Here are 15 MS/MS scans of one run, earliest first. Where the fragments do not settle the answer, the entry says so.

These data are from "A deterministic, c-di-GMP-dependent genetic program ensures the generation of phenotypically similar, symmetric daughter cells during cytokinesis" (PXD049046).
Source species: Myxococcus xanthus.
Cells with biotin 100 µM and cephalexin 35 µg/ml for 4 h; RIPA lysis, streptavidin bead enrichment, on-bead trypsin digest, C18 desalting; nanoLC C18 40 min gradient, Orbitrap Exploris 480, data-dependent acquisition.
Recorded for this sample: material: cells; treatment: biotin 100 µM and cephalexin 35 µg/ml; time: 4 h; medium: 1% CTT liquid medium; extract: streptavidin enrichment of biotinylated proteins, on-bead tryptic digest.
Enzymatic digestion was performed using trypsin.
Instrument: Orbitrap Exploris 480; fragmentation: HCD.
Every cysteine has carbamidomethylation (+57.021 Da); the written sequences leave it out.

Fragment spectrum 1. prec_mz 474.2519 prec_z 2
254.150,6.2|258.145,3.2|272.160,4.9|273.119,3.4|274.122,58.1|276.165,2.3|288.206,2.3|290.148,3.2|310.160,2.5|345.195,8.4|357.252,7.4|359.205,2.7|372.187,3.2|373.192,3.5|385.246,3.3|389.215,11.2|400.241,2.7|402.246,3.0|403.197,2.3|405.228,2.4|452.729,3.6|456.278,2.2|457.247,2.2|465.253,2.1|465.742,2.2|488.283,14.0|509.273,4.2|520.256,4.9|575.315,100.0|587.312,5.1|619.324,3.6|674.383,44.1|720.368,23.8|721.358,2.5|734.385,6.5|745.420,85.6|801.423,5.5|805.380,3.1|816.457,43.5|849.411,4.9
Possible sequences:
  MAAVSVVDR (0.99)
Peak assignments:
258.15: AVS internal
273.12: y2-NH3
274.12: b3
290.15: y2
345.20: a4
372.19: y3-NH3
373.19: b4
385.25: VSVV internal
389.22: y3
465.74: p-NH3 2+
488.28: y4
575.32: y5
674.38: y6
745.42: y7
816.46: y8

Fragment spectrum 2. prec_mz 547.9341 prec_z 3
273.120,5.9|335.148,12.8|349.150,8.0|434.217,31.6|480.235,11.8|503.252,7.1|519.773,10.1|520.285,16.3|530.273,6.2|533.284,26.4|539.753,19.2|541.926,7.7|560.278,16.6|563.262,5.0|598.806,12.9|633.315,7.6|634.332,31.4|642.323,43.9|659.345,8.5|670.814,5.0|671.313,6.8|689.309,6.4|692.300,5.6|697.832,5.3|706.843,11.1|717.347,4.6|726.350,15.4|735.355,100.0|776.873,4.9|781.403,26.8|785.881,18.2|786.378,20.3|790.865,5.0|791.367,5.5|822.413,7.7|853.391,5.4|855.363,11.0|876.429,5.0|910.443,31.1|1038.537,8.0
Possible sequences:
  ATGESGTKEFTVVCR (0.99)
Peak assignments:
335.15: y2
434.22: y3
519.77: y8 2+
533.28: y4
541.93: p-H2O 3+
598.81: y10 2+
633.32: y11-H2O 2+
634.33: y5
642.32: y11 2+
697.83: y12-H2O 2+
706.84: y12 2+
726.35: y13-H2O 2+
735.36: y13 2+
776.87: y14-H2O 2+
781.40: y6
785.88: y14 2+
786.38: y14 2+ M+1
910.44: y7
1038.54: y8

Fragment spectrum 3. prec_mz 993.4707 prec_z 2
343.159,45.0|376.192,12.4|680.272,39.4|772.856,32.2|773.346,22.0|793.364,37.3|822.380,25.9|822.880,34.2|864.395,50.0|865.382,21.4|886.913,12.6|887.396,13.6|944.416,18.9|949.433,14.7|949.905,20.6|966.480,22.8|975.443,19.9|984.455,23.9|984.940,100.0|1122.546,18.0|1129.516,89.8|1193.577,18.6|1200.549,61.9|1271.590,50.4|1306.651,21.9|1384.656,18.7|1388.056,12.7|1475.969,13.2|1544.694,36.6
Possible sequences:
  VNEVCLAAHQALGCSGGSR (0.99)
Peak assignments:
343.16: b3
376.19: y4
680.27: y7
772.86: y15 2+
793.36: y8
822.38: y16 2+
822.88: y16 2+ M+1
864.40: y9
886.91: y17 2+
975.44: y10-NH3
984.46: p-H2O 2+
984.94: p-NH3 2+
1122.55: b10
1129.52: y11
1193.58: b11
1200.55: y12
1271.59: y13
1306.65: b12
1384.66: y14
1544.69: y15

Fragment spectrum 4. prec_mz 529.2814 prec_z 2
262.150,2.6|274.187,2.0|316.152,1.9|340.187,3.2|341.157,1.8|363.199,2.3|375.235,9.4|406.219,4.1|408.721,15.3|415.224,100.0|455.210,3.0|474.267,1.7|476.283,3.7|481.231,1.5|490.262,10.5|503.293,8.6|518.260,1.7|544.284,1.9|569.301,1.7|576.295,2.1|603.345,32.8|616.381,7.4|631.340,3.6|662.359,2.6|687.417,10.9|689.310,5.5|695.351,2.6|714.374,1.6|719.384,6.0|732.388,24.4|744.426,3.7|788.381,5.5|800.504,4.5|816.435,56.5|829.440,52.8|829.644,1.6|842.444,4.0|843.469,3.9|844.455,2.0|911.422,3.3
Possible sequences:
  EVPEIDLSR (0.50)
  EVPELDLSR (0.50)
Peak assignments under the best match:
262.15: y2
316.15: DLS internal
340.19: PEI internal
375.24: y3
406.22: y7-H2O 2+
415.22: y7 2+
455.21: b4
490.26: y4
603.35: y5
714.37: y6-H2O
732.39: y6
829.44: y7
Probable second peptide in the scan: TTDKQDVLAINTIR/3 at m/z 529.96, with y4 503.29, y5 616.38, y6 687.42, b6 689.31, b7 788.38

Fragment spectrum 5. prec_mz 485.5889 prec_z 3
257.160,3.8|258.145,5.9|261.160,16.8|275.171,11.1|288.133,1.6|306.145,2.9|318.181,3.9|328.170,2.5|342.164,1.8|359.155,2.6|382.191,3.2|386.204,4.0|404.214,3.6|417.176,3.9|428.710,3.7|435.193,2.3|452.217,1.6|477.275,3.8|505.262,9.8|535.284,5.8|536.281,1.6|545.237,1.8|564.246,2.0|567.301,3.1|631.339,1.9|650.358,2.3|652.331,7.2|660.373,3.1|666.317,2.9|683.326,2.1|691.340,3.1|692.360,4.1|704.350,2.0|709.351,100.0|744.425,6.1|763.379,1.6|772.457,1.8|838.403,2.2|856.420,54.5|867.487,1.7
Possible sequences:
  MKVYGLPMSTATR (0.90)
Peak assignments:
382.19: y7 2+
535.28: y5
666.32: y6
763.38: y7
Probable second peptide in the scan: IFGFTEQK/2 at m/z 485.26, with b2 261.16, y2 275.17, b3 318.18, y3 404.21, y4 505.26, y5 652.33, y6 709.35, y7 856.42

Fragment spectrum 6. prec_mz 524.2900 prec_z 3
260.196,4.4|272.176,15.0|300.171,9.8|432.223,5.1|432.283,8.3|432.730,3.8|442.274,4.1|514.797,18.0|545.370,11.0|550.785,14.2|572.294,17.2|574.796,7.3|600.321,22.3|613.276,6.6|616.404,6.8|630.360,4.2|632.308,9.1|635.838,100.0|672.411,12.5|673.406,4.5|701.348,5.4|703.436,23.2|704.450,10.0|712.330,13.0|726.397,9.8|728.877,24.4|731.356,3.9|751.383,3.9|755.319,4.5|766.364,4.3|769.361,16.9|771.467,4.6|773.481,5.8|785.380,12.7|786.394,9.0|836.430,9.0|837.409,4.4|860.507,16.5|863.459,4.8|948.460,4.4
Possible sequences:
  QFHEAVGVSAIALTK (0.98)
Peak assignments:
432.28: y4
545.37: y5
613.28: b5
616.40: y6
703.44: y7
712.33: b6
769.36: b7

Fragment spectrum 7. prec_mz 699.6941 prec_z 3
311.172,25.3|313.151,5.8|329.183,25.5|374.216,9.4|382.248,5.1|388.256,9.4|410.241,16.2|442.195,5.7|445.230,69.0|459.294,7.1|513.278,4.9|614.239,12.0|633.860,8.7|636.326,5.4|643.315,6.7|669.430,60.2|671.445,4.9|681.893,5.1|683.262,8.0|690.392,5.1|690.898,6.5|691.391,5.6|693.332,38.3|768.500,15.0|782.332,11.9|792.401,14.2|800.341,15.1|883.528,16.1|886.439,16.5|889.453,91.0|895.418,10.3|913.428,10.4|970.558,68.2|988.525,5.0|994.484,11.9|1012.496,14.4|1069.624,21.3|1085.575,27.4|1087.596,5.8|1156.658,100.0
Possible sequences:
  VLPQSEGDSVPVPVGFDAQR (0.90)
Peak assignments:
313.15: PQS internal
374.22: y3
442.20: PQSE internal
445.23: y8 2+
614.24: PQSEGD internal
693.33: y6
792.40: y7
889.45: y8
895.42: b9-H2O
913.43: b9
988.53: y9
994.48: b10-H2O
1012.50: b10
1085.58: y10
Probable second peptide in the scan: LQSVSDVPLAGLAK/2 at m/z 699.40, with b3 329.18, y4 388.26, y5 459.29, y7 669.43, y8 768.50, y9 883.53, y10 970.56, y11 1069.62, y12 1156.66

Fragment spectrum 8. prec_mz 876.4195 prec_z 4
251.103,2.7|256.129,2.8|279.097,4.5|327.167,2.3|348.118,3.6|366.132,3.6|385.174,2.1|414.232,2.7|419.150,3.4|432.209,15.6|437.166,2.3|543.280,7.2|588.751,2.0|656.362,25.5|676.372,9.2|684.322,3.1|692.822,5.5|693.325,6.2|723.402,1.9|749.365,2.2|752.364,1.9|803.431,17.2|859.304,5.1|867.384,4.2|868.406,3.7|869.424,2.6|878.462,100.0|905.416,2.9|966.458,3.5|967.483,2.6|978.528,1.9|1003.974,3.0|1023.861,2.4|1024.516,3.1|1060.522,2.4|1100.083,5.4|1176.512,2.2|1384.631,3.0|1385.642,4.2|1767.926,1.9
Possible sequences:
  QDTTGQAEIELAAGHTGEPVLPGTYVDYETSPR (0.60)
  anything else (0.40)
Peak assignments:
684.32: y12-NH3 2+
692.82: y12 2+
693.33: y12 2+ M+1
749.37: y13 2+
752.36: y6
867.38: y7
905.42: b18 2+
966.46: y8
1384.63: y12
1385.64: b14

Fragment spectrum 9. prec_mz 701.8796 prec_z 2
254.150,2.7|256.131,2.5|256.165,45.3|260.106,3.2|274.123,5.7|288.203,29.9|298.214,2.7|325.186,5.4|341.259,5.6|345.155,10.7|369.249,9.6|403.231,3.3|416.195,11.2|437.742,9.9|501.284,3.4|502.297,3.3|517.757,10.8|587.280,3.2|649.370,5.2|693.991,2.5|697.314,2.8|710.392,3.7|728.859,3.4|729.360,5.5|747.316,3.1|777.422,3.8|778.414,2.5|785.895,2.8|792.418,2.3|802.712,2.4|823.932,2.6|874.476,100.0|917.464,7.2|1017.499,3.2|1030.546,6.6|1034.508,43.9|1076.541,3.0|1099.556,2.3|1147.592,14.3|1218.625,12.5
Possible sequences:
  ALALCPQFVDIR (0.99)
Peak assignments:
256.17: b3
274.12: LC internal
288.20: y2
298.21: LAL internal
369.25: b4
403.23: y3
437.74: y7 2+
502.30: y4
517.76: y8 2+
587.28: PQFVD internal
649.37: y5
777.42: y6
874.48: y7
1034.51: y8
1147.59: y9
1218.63: y10

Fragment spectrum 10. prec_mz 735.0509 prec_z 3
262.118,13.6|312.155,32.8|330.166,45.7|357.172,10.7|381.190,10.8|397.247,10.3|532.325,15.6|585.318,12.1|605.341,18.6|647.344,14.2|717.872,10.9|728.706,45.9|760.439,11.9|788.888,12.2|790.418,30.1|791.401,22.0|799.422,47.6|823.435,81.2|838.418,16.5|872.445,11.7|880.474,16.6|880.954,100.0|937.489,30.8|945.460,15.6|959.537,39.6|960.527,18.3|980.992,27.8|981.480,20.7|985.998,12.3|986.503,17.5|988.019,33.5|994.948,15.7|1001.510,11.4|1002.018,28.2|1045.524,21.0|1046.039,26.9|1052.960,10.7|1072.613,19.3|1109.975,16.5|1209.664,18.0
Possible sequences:
  IDTLYEGTTHIQALDLLMR (0.99)
Peak assignments:
312.16: b3-H2O
330.17: b3
532.33: y4
605.34: y10 2+
647.34: y5
760.44: y6
790.42: y14-H2O 2+
799.42: y14 2+
872.45: y15-NH3 2+
880.95: y15 2+
937.49: y16 2+
959.54: y8
988.02: y17 2+
1045.52: y18 2+
1072.61: y9
1209.66: y10

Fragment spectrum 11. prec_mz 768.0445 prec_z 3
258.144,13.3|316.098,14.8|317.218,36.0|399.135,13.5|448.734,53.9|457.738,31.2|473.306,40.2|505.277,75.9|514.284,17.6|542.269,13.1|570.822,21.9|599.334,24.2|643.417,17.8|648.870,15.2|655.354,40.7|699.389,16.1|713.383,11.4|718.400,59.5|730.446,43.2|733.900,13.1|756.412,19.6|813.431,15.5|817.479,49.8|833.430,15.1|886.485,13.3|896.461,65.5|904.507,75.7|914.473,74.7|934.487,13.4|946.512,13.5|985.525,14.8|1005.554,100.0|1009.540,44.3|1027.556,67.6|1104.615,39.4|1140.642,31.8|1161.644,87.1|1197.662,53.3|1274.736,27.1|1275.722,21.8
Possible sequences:
  EGM[Oxidation]TVEDVHALSAIDPWFLR (0.90)
Peak assignments:
316.10: b3-H2O
713.38: y12 2+
718.40: y5
833.43: y6
934.49: y16 2+
946.51: y7
Probable second peptide in the scan: HGIYALTGTIIGVTSSSAVGVAVK/3 at m/z 767.76, with y3 317.22, y5 473.31, b5 542.27, b6 655.35, y8 730.45, y9 817.48, y10 904.51, b9 914.47, y11 1005.55, b10 1027.56, b11 1140.64, y13 1161.64, b12 1197.66, y14 1274.74

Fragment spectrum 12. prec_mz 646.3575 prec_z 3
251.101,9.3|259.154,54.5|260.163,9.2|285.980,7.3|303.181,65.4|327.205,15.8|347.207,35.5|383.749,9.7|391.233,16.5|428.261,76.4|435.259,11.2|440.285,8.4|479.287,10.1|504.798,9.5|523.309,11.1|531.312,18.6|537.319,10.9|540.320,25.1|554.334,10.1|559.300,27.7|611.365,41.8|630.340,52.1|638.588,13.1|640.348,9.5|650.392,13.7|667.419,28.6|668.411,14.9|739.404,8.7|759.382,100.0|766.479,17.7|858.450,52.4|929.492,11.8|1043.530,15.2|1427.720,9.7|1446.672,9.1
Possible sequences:
  QVLVNLVQNAVEAMPVGR (0.99)
Peak assignments:
327.21: LVN internal
428.26: y4
440.29: b4
554.33: b5
559.30: y5
630.34: y6
640.35: p-H2O 3+
650.39: b6-NH3
667.42: b6
759.38: y7
766.48: b7
858.45: y8
929.49: y9
1043.53: y10

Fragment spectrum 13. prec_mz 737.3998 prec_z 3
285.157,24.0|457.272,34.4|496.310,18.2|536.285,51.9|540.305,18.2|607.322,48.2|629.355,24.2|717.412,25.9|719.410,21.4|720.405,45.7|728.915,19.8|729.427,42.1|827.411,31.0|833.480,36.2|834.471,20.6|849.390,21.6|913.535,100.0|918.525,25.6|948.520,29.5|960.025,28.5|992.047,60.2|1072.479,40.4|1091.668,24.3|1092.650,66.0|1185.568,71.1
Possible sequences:
  VQM[Oxidation]FETGIKVIDLLAPYTR (0.90)
Peak assignments:
536.29: y4
607.32: y5
720.41: y6
833.48: y7
918.53: y16 2+
948.52: y8
992.05: y17 2+

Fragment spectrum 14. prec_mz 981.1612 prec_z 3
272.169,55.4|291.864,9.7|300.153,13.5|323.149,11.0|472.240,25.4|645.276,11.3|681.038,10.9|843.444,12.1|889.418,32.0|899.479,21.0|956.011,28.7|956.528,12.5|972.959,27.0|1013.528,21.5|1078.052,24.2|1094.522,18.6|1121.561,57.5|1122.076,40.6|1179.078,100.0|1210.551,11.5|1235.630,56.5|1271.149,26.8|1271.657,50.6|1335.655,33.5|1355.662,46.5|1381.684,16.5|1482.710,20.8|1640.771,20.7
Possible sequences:
  TAVEALDSEDLLEGATLLIARDDEEPR (0.90)
Peak assignments:
272.17: y2
300.15: AVE internal
323.15: y5 2+
472.24: b5
645.28: y5
899.48: y16 2+
956.01: y17 2+
1013.53: y18 2+
1078.05: y19 2+
1121.56: y20 2+
1179.08: y21 2+
1235.63: y22 2+
1271.15: b24 2+
1271.66: b24 2+ M+1
1335.66: b25 2+

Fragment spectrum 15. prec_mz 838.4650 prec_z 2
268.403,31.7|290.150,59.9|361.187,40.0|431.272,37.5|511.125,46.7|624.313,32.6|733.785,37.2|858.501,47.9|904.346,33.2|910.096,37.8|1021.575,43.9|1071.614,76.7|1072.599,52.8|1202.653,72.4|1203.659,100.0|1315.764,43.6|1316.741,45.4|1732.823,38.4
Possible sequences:
  AFAAIMNVSQLLLER (0.90)
Peak assignments:
290.15: b3
361.19: b4
858.50: y7
1071.61: y9
1202.65: y10
1203.66: y10 M+1